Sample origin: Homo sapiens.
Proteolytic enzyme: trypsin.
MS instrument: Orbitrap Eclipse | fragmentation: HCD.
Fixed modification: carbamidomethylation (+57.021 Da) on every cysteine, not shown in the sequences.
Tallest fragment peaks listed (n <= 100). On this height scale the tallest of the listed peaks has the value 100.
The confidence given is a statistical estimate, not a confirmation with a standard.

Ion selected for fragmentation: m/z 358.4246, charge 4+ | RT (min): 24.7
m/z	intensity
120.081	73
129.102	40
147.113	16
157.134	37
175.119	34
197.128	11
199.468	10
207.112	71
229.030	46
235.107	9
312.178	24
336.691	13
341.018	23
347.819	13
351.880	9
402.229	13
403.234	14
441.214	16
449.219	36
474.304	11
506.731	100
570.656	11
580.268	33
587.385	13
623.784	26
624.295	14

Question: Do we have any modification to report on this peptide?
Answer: No, there is none to report.

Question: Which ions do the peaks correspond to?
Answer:
y1	175.119
y2	312.178
y3	441.214
y7^2	449.219
y8^2	506.731
y9^2	580.268
y10^2	623.784
a2	157.134
internal-SF-CO	207.112
internal-SF	235.107
imm(F)	120.081

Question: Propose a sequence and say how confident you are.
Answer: ALSFDNRGEEHR [very high, 99%]

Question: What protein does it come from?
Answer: Protein kinase C epsilon type (PRKCE, Q02156), residues 366 to 377.